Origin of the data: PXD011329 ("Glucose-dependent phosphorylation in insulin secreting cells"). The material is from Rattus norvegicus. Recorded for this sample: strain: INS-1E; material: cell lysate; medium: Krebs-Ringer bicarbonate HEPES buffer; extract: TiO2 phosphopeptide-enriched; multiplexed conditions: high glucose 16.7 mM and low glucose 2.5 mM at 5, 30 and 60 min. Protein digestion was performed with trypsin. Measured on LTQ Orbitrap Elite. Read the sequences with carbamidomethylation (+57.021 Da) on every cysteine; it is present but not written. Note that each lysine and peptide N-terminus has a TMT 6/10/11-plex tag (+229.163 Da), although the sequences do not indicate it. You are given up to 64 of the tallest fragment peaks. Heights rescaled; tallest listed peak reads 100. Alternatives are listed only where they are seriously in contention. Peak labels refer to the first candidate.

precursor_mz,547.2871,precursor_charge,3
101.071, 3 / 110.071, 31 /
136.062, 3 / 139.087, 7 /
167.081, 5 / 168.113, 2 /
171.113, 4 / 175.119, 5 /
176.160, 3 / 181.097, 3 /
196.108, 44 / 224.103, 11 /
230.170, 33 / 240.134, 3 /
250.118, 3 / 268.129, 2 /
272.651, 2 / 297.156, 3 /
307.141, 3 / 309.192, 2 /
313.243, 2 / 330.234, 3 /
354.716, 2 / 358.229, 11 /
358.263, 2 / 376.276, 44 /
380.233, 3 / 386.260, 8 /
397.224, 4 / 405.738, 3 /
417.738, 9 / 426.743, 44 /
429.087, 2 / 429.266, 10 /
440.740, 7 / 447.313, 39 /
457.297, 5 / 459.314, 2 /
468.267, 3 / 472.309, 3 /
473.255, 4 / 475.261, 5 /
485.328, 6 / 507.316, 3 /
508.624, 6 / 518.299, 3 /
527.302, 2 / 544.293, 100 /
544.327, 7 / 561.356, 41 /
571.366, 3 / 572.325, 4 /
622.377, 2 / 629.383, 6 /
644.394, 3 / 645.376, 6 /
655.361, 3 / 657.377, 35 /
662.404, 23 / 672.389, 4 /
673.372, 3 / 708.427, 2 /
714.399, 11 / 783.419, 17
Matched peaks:
mz,ion
376.276,y1 +K
447.313,y2 +A
561.356,y3 +N
662.404,y4 +T
380.233,y5^2+ +P
358.229,b1 +Q
429.266,b2 +A
544.293,b3 +D
657.377,b4 +I
714.399,b5 +G
358.263,y1-H2O
544.327,y3-NH3
644.394,y4-H2O
645.376,y4-NH3
783.419,b6-H3PO4
330.234,a1
629.383,a4
171.113,int(IG)
101.071,imm. Q
230.170,whole tag
Best hit: QADIGS[Phospho]PTNAK
Confidence: almost certain
Other candidates: none
Modifications: phosphorylation on S6
Theoretical neutral mass: 1638.8384 Da
Error: +0.7 ppm
Bond coverage: 10 of 10
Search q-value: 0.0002
Order not fixed by the main ion series: none